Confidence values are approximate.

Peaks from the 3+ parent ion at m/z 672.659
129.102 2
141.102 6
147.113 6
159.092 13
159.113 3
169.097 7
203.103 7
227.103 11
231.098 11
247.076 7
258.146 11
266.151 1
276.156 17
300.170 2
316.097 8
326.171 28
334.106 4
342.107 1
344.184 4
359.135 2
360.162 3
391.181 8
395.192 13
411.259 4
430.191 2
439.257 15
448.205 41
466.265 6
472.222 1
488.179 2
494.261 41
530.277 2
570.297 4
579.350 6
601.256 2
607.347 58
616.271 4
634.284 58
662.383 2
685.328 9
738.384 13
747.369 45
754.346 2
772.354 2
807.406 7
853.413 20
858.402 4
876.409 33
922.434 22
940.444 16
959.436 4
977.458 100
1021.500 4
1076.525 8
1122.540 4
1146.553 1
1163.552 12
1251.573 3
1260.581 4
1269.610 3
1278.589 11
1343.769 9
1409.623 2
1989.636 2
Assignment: PAPEVIMDSVTELWGDEK (almost certain)
Formula: C89H138N20O31S
Share of listed intensity explained: 95%
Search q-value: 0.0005
From protein: type I protein arginine methyltransferase (LOC113493160, A0A7E5VEU9)
Protein's organism: Trichoplusia ni
Measured neutral mass: 2014.955 Da
Order taken from the database: P1-A2
Matched peaks: 129.102 [y1-H2O+], 141.102 [a2+], 147.113 [y1+], 159.092 [imm. W], 169.097 [b2+], 203.103 [int(TE-CO)], 227.103 [int(PE)], 231.098 [int(TE)], 247.076 [int(MD)], 258.146 [y2-H2O+], 266.151 [b3+], 276.156 [y2+], 300.170 [int(LW)], 316.097 [int(MDS-H2O)], 326.171 [int(PEV)], 334.106 [int(MDS)], 344.184 [int(TEL)], 359.135 [int(WGD)], 360.162 [int(IMD)], 391.181 [y3+], 395.192 [b4+], 430.191 [y4-H2O+], 439.257 [int(PEVI)], 448.205 [y4+], 466.265 [a5+], 472.222 [int(LWGD)], 488.179 [int(WGDE)], 494.261 [b5+], 570.297 [int(PEVIM)], 579.350 [a6+], 607.347 [b6+], 616.271 [y5-H2O+], 634.284 [y5+], 685.328 [int(PEVIMD)], 738.384 [b7+], 747.369 [y6+], 853.413 [b8+], 858.402 [y7-H2O+], 876.409 [y7+], 922.434 [b9-H2O+], 940.444 [b9+], 959.436 [y8-H2O+], 977.458 [y8+], 1021.500 [b10-H2O+], 1076.525 [y9+], 1122.540 [b11-H2O+], 1163.552 [y10+], 1260.581 [y11-H2O+], 1269.610 [b12+], 1278.589 [y11+], 1409.623 [y12+]

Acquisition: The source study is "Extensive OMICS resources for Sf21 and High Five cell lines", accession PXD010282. Species listed for the study: Spodoptera frugiperda and Trichoplusia ni. The sample: strain: High Five; material: cells; extract: tryptic peptides, high pH reversed-phase prefractionated; method: MaxQuant Andromeda peak list, HCD FTMS. Digestion was done with trypsin. Processing: isotope clusters collapsed and converted to charge 1; other peaks left as measured.